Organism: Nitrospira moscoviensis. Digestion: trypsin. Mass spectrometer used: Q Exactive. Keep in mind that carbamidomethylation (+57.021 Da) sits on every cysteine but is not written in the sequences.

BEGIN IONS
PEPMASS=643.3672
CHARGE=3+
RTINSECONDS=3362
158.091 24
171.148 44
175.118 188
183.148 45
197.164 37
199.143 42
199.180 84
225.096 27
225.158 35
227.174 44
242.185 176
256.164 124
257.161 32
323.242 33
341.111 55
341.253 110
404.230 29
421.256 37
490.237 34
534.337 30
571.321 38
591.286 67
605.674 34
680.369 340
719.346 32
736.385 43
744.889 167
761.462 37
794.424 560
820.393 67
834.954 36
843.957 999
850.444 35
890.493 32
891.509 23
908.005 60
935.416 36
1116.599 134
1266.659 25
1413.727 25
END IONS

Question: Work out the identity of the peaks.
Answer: 158.091 is y1-NH3, 171.148 is internal VV-CO, 175.118 is y1, 199.143 is internal VV, 199.180 is internal LL-CO, 225.158 is b2-NH3, 227.174 is internal LL, 242.185 is b2, 257.161 is y2-NH3, 323.242 is b3-H2O, 341.253 is b3, 404.230 is y3-NH3, 421.256 is y3, 534.337 is y4, 605.674 is y15(3+), 680.369 is y11(2+), 744.889 is y12(2+), 761.462 is y6, 794.424 is y13(2+), 834.954 is y14-H2O(2+), 843.957 is y14(2+), 908.005 is y15(2+), 1116.599 is y9

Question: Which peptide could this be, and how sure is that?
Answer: LKVVESRPEENLLFVR (prob. 99%)